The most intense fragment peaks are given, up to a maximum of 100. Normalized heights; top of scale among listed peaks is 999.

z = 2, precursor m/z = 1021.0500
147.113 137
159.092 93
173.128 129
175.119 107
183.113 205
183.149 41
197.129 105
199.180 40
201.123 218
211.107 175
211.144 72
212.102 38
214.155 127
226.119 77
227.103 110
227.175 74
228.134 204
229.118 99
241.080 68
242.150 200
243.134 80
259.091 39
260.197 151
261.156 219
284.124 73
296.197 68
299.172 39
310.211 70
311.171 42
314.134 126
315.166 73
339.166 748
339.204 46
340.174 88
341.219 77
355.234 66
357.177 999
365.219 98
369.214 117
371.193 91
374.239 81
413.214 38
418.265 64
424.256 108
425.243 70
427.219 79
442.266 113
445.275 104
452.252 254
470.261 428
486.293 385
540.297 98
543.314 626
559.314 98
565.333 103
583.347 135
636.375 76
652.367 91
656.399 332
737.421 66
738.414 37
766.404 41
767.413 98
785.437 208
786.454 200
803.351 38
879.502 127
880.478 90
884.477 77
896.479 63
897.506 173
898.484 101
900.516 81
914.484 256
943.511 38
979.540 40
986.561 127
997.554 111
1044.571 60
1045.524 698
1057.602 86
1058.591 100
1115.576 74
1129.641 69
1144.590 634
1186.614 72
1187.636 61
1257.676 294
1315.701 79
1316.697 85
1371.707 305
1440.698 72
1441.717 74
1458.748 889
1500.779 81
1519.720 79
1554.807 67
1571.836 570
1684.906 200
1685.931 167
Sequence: EVQILSNLVMEELGPELK
Assignment confidence: 0.99
PTMs: none | Chemical formula: C90H153N21O30S | Error: +2.0 ppm | Protein: Protein Niban 2 (NIBAN2, Q96TA1) | Residues: 233-250 | Observed mass: 2040.085 Da | Order not shown by the fragments: E1-V2, P15-E16
Peak annotations: b3 357.177, y13 1458.748, b3-H2O 339.166, y9 1045.524, y10 1144.590, y5 543.314, y14 1571.836, b4 470.261, y4 486.293, y6 656.399, y12 1371.707, y11 1257.676, y8 914.484, b4-H2O 452.252, a2 201.123, y7 785.437, internal VQ 228.134, internal QI 242.150, y15 1684.906, b2-H2O 211.107, b8 897.506, y2 260.197, y1 147.113, b5 583.347, internal QI-CO 214.155, b8-H2O 879.502, a4 442.266, internal PE 227.103, b5-H2O 565.333, y16-NH3^2+ 898.484, b2 229.118, b6-H2O 652.367, b8-NH3 880.478, internal EL 243.134, internal VQI 341.219, internal IL 227.175, y13-NH3 1441.717, internal GPE 284.124, internal LSN 315.166, internal EE-H2O 241.080, y14-NH3 1554.807, internal QIL 355.234, y8-H2O 896.479, b7-H2O 766.404, internal IL-CO 199.180, b9-NH3 979.540, internal EE 259.091

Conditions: Sample organism: Homo sapiens. Experimental condition: strain: OVISE; material: cultured cells; genotype: ARID1A mutant with tet-inducible wild-type ARID1A; treatment: doxycycline (ARID1A induction); dose: 1 µg/ml; time: 96 h; medium: RPMI 1640 with 10% fetal calf serum. Fragmentation | HCD.